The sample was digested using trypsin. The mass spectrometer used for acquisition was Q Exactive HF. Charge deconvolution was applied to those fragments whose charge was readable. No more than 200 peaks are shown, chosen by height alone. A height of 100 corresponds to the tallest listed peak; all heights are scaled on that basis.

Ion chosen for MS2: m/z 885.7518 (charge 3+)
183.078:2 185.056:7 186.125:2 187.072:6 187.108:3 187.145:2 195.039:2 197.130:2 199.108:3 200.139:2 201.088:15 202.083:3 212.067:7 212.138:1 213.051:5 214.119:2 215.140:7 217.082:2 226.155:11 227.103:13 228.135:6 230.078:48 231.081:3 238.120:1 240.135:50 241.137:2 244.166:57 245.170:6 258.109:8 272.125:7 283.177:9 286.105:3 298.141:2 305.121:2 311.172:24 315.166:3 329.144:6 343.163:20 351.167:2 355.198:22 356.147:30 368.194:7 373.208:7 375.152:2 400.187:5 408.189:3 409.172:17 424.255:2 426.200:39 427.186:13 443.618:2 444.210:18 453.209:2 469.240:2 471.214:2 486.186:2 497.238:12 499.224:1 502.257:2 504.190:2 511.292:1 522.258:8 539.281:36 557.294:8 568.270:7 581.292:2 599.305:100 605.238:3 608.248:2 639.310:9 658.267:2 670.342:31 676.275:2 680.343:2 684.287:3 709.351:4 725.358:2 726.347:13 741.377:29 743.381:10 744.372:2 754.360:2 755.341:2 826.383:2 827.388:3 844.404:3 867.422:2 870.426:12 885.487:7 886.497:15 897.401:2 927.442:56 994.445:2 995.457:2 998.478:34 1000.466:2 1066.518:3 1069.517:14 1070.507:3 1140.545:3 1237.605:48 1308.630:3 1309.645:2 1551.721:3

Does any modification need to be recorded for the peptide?
Modifications to report: none.

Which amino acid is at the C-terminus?
K, lysine.

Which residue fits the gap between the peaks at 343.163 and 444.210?
The interval measures 101.047 and matches threonine (T), residue mass 101.048.

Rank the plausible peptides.
DNLTLWTSSEAEAPAAAGEAAPEEPK
Probability: 99%
Other contenders: none found

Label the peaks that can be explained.
244.166: y2+, 373.208: y3+, 187.108: y3++, 502.257: y4+, 599.305: y5+, 670.342: y6+, 741.377: y7+, 870.426: y8+, 927.442: y9+, 998.478: y10+, 1069.517: y11+, 1140.545: y12+, 1237.605: y13+, 1308.630: y14+, 230.078: b2+, 343.163: b3+, 444.210: b4+, 557.294: b5+, 743.381: b6+, 226.155: y2-H2O+, 355.198: y3-H2O+, 581.292: y5-H2O+, 212.067: b2-H2O+, 213.051: b2-NH3+, 426.200: b4-H2O+, 427.186: b4-NH3+, 539.281: b5-H2O+, 725.358: b6-H2O+, 726.347: b6-NH3+, 827.388: b7-NH3+, 1000.466: b9-H2O+, 202.083: a2+, 315.166: a3+, 183.078: internal EA-H2O, 187.072: internal GE, 187.145: internal LT-CO, 197.130: internal LT-H2O, 199.108: internal PE-CO, 200.139: internal NL-CO, 201.088: internal EA, 214.119: internal AAA, 215.140: internal LT, 217.082: internal SE, 227.103: internal PE, 228.135: internal NL, 240.135: internal APA, 258.109: internal AGE, 272.125: internal AEA, 298.141: internal EAP, 311.172: internal APAA, 329.144: internal AAGE, 356.147: internal PEE, 368.194: internal PAAAG, 375.152: internal SSEA, 497.238: internal PAAAGE, 231.081: b2+ iso1, 241.137: internal APA iso1, 245.170: y2+ iso1, 1309.645: y14+ iso1

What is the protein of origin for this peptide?
14-3-3 domain-containing protein (SMACR_00625, A0A8S8ZRF9), residues 225 to 250.